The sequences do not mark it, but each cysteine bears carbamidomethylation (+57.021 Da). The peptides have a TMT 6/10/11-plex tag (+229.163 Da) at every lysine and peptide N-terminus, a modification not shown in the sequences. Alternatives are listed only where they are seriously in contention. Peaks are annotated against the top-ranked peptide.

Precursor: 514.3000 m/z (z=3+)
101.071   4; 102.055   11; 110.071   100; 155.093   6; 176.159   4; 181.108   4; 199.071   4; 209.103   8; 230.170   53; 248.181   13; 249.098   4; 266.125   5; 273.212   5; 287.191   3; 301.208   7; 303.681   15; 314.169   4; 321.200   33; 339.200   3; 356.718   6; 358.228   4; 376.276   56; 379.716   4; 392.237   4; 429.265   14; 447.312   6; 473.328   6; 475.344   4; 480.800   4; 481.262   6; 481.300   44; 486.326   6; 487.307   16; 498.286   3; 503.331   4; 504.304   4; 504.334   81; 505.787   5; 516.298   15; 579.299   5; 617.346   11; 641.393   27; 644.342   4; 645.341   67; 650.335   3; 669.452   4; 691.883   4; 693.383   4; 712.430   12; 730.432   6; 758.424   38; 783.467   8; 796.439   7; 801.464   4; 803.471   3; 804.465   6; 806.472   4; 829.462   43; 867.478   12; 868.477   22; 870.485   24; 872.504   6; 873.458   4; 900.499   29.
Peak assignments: 376.276 -> y(1) +K; 504.334 -> y(2) +Q; 641.393 -> y(3) +H; 321.200 -> y(3)²⁺; 712.430 -> y(4) +A; 356.718 -> y(4)²⁺; 783.467 -> y(5) +A; 392.237 -> y(5)²⁺; 301.208 -> b(1) +A; 429.265 -> b(2) +Q; 516.298 -> b(3) +S; 645.341 -> b(4) +E; 758.424 -> b(5) +L; 829.462 -> b(6) +A; 900.499 -> b(7) +A; 486.326 -> y(2)-H2O; 487.307 -> y(2)-NH3; 498.286 -> b(3)-H2O; 273.212 -> a(1); 617.346 -> a(4); 730.432 -> a(5); 801.464 -> a(6); 872.504 -> a(7); 181.108 -> AH-CO internal; 209.103 -> AH internal; 266.125 -> HQ internal; 314.169 -> ELA internal; 101.071 -> Imm-Q; 102.055 -> Imm-E; 110.071 -> Imm-H; 230.170 -> intact tag
First choice: AQSELAAHQK
Estimated confidence: very strong, 99%
Modifications: only the fixed ones
Mass error: +0.4 ppm
Explained intensity: 73%
Cleavages seen: 9 of 9
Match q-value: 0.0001
Protein match: Proteasome subunit alpha type-1 (Psma1, P18420)
Observed mass: 1539.878 Da

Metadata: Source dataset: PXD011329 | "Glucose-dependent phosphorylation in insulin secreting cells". organism=Rattus norvegicus. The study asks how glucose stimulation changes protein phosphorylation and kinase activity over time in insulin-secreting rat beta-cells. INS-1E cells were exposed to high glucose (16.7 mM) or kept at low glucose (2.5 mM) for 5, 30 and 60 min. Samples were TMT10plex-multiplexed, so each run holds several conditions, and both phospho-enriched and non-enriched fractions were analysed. Experimental condition: strain: INS-1E; material: cell lysate; medium: Krebs-Ringer bicarbonate HEPES buffer; multiplexed conditions: high glucose 16.7 mM and low glucose 2.5 mM at 5, 30 and 60 min. The digest was prepared with trypsin. Note that the instrument was LTQ Orbitrap Elite.